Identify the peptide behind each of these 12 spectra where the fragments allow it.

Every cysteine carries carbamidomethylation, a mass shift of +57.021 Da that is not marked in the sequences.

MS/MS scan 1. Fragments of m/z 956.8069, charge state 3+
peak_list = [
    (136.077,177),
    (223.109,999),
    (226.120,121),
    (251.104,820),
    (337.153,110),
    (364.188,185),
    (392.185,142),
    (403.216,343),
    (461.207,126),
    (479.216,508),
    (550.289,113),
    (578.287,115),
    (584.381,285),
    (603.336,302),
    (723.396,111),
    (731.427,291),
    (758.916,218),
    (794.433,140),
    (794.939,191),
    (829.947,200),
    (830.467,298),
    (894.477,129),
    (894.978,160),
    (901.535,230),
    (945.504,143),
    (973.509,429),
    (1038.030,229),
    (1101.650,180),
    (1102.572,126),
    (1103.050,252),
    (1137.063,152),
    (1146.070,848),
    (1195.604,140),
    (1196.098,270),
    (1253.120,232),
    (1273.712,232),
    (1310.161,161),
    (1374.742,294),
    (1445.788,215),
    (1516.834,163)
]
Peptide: SYLDVSEEGTEAAAATGDSIAVKSLPMR, 0.99
Interpreted peaks: 136.08 -> imm Y, 223.11 -> a2, 251.10 -> b2, 364.19 -> b3, 392.19 -> internal YLD, 403.22 -> y3, 461.21 -> b4-H2O, 479.22 -> b4, 550.29 -> a5, 578.29 -> b5, 603.34 -> y5, 723.40 -> y14++, 731.43 -> y6, 758.92 -> y15++, 794.43 -> y16++, 794.94 -> y16++ isotope, 829.95 -> y17++, 894.48 -> y18++, 894.98 -> y18++ isotope, 901.54 -> y8, 973.51 -> y20++, 1038.03 -> y21++, 1101.65 -> y10, 1137.06 -> y23-H2O++, 1146.07 -> y23++, 1195.60 -> y24++, 1196.10 -> y24++ isotope, 1253.12 -> y25++, 1273.71 -> y12, 1374.74 -> y13, 1445.79 -> y14, 1516.83 -> y15

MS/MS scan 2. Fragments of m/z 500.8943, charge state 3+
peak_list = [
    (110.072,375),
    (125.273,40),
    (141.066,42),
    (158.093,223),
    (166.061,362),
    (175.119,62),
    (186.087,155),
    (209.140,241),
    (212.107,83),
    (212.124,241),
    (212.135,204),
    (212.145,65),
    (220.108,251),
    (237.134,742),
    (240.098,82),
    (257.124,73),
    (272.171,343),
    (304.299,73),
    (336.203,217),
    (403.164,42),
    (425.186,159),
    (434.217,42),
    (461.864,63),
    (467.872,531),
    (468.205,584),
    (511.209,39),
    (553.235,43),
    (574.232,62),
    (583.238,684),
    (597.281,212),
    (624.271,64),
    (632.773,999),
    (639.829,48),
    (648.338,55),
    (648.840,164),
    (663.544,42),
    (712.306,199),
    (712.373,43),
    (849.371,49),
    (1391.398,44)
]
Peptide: VHVGSGDHDYCVR, 0.99
Interpreted peaks: 110.07 -> imm H, 158.09 -> y1-NH3, 175.12 -> y1, 209.14 -> a2, 237.13 -> b2, 336.20 -> b3, 425.19 -> y6++, 434.22 -> y3, 467.87 -> y12+++, 468.21 -> y12+++ isotope, 511.21 -> y8++, 574.23 -> y10-H2O++, 583.24 -> y10++, 597.28 -> y4, 632.77 -> y11++, 712.31 -> y5, 849.37 -> y6

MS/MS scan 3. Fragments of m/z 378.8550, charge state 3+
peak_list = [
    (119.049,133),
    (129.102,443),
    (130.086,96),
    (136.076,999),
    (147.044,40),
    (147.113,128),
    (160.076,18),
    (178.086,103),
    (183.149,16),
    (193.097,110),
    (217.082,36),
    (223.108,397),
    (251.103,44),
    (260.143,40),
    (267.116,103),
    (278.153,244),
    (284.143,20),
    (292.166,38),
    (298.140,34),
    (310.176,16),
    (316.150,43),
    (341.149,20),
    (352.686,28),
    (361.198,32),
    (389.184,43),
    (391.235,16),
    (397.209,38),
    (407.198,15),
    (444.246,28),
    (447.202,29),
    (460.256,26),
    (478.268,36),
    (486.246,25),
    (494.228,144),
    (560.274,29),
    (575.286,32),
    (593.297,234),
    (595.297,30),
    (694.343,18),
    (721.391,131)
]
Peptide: YSYKVSEMK, 0.99
Interpreted peaks: 129.10 -> y1-H2O, 130.09 -> y1-NH3, 136.08 -> imm Y, 147.11 -> y1, 217.08 -> internal SE, 223.11 -> a2, 251.10 -> b2, 260.14 -> y2-H2O, 278.15 -> y2, 292.17 -> internal YK, 298.14 -> internal VSE-H2O, 316.15 -> internal VSE, 352.69 -> y6-NH3++, 361.20 -> y6++, 389.18 -> y3-H2O, 391.24 -> internal YKV, 407.20 -> y3, 444.25 -> internal KVSE, 478.27 -> internal SYKV, 486.25 -> y8++, 494.23 -> y4, 575.29 -> y5-H2O, 593.30 -> y5, 721.39 -> y6

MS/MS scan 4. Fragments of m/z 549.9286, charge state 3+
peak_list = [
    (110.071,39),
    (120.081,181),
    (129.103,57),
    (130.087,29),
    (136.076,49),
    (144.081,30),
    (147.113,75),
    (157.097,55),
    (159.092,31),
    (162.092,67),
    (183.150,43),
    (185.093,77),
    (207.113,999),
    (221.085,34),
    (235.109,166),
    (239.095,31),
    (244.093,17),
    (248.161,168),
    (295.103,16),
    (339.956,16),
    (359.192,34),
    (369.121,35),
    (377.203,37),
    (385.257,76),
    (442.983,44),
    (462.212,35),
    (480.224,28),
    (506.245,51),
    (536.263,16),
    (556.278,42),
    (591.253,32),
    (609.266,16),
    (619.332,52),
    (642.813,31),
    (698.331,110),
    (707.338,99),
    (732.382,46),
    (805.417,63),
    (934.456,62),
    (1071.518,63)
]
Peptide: SFQ[Deamidated]NVHEWLEETK, 0.80; else SFQN[Deamidated]VHEWLEETK, 0.15
Interpreted peaks for the first candidate: 110.07 -> imm H, 120.08 -> imm F, 129.10 -> y1-H2O, 130.09 -> y1-NH3, 147.11 -> y1, 159.09 -> imm W, 207.11 -> a2, 235.11 -> b2, 244.09 -> internal Q[Deamidated]N, 248.16 -> y2, 359.19 -> y3-H2O, 377.20 -> y3, 480.22 -> internal Q[Deamidated]NVH, 506.25 -> y4, 536.26 -> y8++, 619.33 -> y5, 642.81 -> y10++, 698.33 -> y11-H2O++, 707.34 -> y11++, 805.42 -> y6, 934.46 -> y7, 1071.52 -> y8

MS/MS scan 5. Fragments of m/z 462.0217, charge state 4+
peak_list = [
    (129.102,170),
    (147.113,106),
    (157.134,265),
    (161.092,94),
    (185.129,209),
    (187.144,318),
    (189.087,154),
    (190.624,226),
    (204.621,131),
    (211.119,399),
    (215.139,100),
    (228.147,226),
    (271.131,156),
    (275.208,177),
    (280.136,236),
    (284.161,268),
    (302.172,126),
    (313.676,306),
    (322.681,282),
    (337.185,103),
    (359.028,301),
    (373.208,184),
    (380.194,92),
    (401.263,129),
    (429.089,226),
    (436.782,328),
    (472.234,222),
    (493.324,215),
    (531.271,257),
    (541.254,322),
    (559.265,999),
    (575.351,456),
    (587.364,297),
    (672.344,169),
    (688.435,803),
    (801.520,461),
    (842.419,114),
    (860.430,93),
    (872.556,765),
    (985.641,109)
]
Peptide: ARPM[Oxidation]SLSTIAILNSVKK, 0.99
Interpreted peaks: 129.10 -> y1-H2O, 147.11 -> y1, 157.13 -> internal IA-CO, 161.09 -> internal ST-CO, 185.13 -> internal IA, 187.14 -> internal TI-CO, 189.09 -> internal ST, 211.12 -> b2-NH3, 215.14 -> internal TI, 228.15 -> b2, 271.13 -> b5-H2O++, 275.21 -> y2, 280.14 -> b5++, 284.16 -> internal LST-H2O, 302.17 -> internal LST, 373.21 -> internal STIA, 380.19 -> b7++, 401.26 -> y7++, 436.78 -> y8++, 472.23 -> b4, 493.32 -> y9++, 531.27 -> a5, 541.25 -> b5-H2O, 559.27 -> b5, 575.35 -> y5, 587.36 -> y11++, 672.34 -> b6, 688.44 -> y6, 801.52 -> y7, 842.42 -> b8-H2O, 860.43 -> b8, 872.56 -> y8, 985.64 -> y9

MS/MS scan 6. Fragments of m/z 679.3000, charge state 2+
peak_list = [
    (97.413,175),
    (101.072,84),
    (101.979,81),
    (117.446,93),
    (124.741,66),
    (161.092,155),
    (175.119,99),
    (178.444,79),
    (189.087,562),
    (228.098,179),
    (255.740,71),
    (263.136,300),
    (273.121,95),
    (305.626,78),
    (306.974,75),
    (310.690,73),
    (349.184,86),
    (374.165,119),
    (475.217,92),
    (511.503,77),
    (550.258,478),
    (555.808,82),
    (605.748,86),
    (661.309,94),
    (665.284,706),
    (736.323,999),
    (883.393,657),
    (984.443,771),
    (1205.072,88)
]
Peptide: TSGQTFAN[Deamidated]SNSSR, 0.95
Interpreted peaks: 101.07 -> imm Q, 161.09 -> a2, 175.12 -> y1, 189.09 -> b2, 228.10 -> b3-H2O, 273.12 -> internal SGQ, 349.18 -> y3, 374.17 -> b4, 475.22 -> b5, 550.26 -> y5, 665.28 -> y6, 736.32 -> y7, 883.39 -> y8, 984.44 -> y9

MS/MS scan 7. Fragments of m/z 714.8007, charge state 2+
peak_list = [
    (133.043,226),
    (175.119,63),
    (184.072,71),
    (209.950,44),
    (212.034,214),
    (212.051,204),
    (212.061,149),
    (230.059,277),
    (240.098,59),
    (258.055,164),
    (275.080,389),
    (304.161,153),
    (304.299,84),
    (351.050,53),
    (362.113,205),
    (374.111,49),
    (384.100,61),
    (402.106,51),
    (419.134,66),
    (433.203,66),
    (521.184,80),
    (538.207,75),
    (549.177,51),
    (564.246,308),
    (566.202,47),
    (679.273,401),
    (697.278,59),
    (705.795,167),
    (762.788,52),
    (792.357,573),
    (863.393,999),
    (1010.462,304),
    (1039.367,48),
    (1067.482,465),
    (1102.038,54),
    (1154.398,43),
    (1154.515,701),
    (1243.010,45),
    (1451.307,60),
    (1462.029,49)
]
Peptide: CNSGFALDMEER, 0.99
Interpreted peaks: 133.04 -> a1, 175.12 -> y1, 258.06 -> b2-NH3, 275.08 -> b2, 304.16 -> y2, 362.11 -> b3, 402.11 -> b4-NH3, 419.13 -> b4, 433.20 -> y3, 538.21 -> a5, 549.18 -> b5-NH3, 564.25 -> y4, 566.20 -> b5, 679.27 -> y5, 705.80 -> prec-H2O++, 792.36 -> y6, 863.39 -> y7, 1010.46 -> y8, 1067.48 -> y9, 1154.52 -> y10

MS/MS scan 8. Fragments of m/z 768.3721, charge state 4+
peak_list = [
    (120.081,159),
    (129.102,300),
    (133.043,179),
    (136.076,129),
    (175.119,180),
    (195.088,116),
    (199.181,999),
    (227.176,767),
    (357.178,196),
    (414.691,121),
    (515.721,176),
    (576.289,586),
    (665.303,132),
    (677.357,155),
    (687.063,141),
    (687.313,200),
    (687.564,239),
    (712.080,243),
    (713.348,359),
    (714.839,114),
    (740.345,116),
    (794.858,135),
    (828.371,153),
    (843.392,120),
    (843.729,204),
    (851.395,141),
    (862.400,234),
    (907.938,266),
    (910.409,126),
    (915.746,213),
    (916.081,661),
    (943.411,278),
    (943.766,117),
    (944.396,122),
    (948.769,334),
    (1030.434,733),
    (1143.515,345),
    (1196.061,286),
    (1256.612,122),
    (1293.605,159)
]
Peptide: LIVCGHGTLERDGVFCLLSDDHGASWR, 0.99
Interpreted peaks: 120.08 -> imm F, 133.04 -> imm C(cam), 175.12 -> y1, 195.09 -> internal GH, 199.18 -> a2, 227.18 -> b2, 357.18 -> y6++, 414.69 -> y7++, 515.72 -> y9++, 576.29 -> y5, 687.06 -> y24++++, 687.31 -> y24++++ isotope, 687.56 -> y24++++ 2nd isotope, 713.35 -> y6, 828.37 -> y7, 843.39 -> y22+++, 843.73 -> y22+++ isotope, 862.40 -> y23+++, 907.94 -> b16++, 915.75 -> y24+++, 916.08 -> y24+++ isotope, 948.77 -> y25+++, 1030.43 -> y9, 1143.52 -> y10, 1196.06 -> y21++, 1256.61 -> y11

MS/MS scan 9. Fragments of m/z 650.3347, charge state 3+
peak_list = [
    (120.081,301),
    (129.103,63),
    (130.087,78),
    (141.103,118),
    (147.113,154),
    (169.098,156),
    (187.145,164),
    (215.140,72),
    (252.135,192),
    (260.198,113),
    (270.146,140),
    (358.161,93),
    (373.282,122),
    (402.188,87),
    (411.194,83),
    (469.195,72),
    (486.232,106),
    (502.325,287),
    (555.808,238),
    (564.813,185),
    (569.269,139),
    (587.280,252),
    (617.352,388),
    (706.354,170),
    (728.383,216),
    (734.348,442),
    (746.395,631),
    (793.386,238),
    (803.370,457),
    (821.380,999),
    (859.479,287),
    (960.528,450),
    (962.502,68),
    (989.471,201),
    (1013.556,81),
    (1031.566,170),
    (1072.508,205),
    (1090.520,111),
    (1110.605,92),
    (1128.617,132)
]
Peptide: DRDVTFSPATIEN[Deamidated]ELIK, 0.99
Interpreted peaks: 120.08 -> imm F, 129.10 -> y1-H2O, 130.09 -> y1-NH3, 141.10 -> internal PA-CO, 147.11 -> y1, 169.10 -> internal PA, 187.15 -> y3++, 215.14 -> internal TI, 252.14 -> internal PAT-H2O, 260.20 -> y2, 270.15 -> internal PAT, 358.16 -> internal IEN[Deamidated], 373.28 -> y3, 402.19 -> b7-H2O++, 411.19 -> b7++, 486.23 -> b4, 502.33 -> y4, 555.81 -> y10-H2O++, 564.81 -> y10++, 569.27 -> b5-H2O, 587.28 -> b5, 617.35 -> y5, 706.35 -> a6, 728.38 -> y6-H2O, 734.35 -> b6, 746.40 -> y6, 793.39 -> a7, 803.37 -> b7-H2O, 821.38 -> b7, 859.48 -> y7, 960.53 -> y8, 989.47 -> b9, 1013.56 -> y9-H2O, 1031.57 -> y9, 1072.51 -> b10-H2O, 1090.52 -> b10, 1110.61 -> y10-H2O, 1128.62 -> y10

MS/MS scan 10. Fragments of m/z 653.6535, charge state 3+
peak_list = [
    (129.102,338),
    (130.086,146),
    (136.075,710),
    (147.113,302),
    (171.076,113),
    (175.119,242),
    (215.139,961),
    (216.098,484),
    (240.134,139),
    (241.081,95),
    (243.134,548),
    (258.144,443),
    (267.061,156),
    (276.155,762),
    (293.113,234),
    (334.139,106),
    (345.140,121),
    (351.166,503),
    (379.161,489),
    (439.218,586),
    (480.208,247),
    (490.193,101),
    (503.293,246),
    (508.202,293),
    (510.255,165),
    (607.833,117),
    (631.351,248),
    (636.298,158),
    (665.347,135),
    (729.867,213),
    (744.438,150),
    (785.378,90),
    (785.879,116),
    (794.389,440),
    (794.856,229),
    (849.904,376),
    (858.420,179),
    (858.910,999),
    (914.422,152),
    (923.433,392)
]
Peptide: LEEEEDRGQQ[Deamidated]LQAERK, 0.55; else LEEEEDRGQ[Deamidated]QLQAERK, 0.40
Interpreted peaks for the first candidate: 129.10 -> y1-H2O, 130.09 -> y1-NH3, 147.11 -> y1, 215.14 -> a2, 243.13 -> b2, 503.29 -> y4, 607.83 -> y10++, 631.35 -> y5, 665.35 -> y11++, 729.87 -> y12++, 744.44 -> y6, 785.38 -> y13-H2O++, 785.88 -> y13-NH3++, 794.39 -> y13++, 849.90 -> y14-H2O++, 858.91 -> y14++, 914.42 -> y15-H2O++, 923.43 -> y15++

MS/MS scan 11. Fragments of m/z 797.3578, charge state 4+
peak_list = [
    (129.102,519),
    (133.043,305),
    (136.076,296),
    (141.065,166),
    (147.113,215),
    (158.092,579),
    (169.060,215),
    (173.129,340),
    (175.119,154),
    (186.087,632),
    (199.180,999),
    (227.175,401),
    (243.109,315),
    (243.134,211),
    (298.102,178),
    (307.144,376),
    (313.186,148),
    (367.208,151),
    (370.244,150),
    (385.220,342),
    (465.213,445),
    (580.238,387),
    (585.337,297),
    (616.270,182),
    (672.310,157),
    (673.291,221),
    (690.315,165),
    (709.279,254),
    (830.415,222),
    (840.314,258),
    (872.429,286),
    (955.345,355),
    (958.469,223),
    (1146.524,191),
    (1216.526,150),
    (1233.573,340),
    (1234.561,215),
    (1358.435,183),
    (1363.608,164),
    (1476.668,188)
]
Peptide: NAGYGGLGLSIEGPSKVDINCEDMEDGTCK, 0.90
Interpreted peaks: 129.10 -> y1-H2O, 133.04 -> imm C(cam), 136.08 -> imm Y, 147.11 -> y1, 158.09 -> a2, 169.06 -> b2-NH3, 186.09 -> b2, 243.11 -> b3, 243.13 -> internal IE, 307.14 -> y2, 313.19 -> internal PSK, 465.21 -> y4, 580.24 -> y5, 616.27 -> b7-NH3, 672.31 -> b8-H2O, 673.29 -> b8-NH3, 690.32 -> b8, 709.28 -> y6, 840.31 -> y7, 872.43 -> b10-H2O, 955.35 -> y8

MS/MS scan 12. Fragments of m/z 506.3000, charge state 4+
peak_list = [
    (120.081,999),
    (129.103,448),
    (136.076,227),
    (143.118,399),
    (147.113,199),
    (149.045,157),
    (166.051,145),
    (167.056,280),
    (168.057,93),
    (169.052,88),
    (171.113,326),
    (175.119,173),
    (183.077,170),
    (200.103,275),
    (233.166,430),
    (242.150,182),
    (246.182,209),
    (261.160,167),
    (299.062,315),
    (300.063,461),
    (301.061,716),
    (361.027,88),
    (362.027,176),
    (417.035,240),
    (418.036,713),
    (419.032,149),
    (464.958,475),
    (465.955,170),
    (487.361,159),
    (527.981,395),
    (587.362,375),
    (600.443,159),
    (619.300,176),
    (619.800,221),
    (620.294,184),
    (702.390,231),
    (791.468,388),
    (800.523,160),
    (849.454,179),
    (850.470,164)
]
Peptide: AQGIAPEDKAIQAELLKVK, 0.90
Interpreted peaks: 129.10 -> y1-H2O, 147.11 -> y1, 183.08 -> b2-NH3, 200.10 -> b2, 246.18 -> y2, 487.36 -> y4, 527.98 -> y14+++, 600.44 -> y5, 791.47 -> y14++, 800.52 -> y7

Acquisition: Organism: Homo sapiens. Proteins were digested with trypsin. Precursors were fragmented using HCD.